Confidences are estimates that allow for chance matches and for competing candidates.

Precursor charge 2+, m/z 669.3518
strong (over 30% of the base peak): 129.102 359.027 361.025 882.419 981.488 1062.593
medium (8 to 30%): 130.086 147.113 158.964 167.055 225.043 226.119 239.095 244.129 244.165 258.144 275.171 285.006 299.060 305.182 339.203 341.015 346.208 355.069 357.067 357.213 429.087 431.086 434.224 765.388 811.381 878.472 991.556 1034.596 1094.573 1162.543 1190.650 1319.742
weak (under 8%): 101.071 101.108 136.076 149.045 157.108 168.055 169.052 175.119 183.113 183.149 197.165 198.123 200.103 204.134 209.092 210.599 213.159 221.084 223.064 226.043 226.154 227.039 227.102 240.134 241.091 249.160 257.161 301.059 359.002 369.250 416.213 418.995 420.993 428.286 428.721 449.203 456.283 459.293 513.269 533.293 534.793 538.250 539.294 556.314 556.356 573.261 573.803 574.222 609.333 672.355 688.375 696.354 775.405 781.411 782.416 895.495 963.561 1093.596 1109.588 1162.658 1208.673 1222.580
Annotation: {"101.108": "K immonium", "129.102": "y1-18", "130.086": "y1-17", "136.076": "Y immonium", "147.113": "y1", "204.134": "y2", "226.119": "b2-18", "227.102": "b2-17", "244.129": "b2", "305.182": "y3", "339.203": "b3-18", "357.213": "b3", "416.213": "y4-18", "428.286": "a4", "434.224": "y4", "449.203": "int(VADY)", "456.283": "b4", "533.293": "y5", "696.354": "y6", "811.381": "y7", "882.419": "y8", "981.488": "y9", "1094.573": "y10"}
Matches:
1. DKLVADYVETGK (99%)
Mods: none
Monoisotopic mass: 1336.6874 Da
Precursor mass error: +1.2 ppm
Matched intensity: 31%
Protein: Thioredoxin domain-containing protein (NVIE_010760, A0A060HIE3)
Residues: 89-100
Stretches of unproven order: D1-K2

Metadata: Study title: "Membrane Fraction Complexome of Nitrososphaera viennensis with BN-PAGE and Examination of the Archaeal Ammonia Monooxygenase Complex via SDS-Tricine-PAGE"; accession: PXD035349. Taxon: Nitrososphaera viennensis EN76. Experimental condition: strain: EN76; material: membrane fraction; medium: freshwater medium with ammonium chloride and pyruvate; setting: continuous bioreactor culture; extract: n-dodecyl-beta-D-maltoside solubilised membrane proteins, gel bands. Digestion of the proteins employed trypsin. The experiment used Q Exactive HF as its mass spectrometer. Fragments with a clear isotope pattern were recalculated as singly charged ions.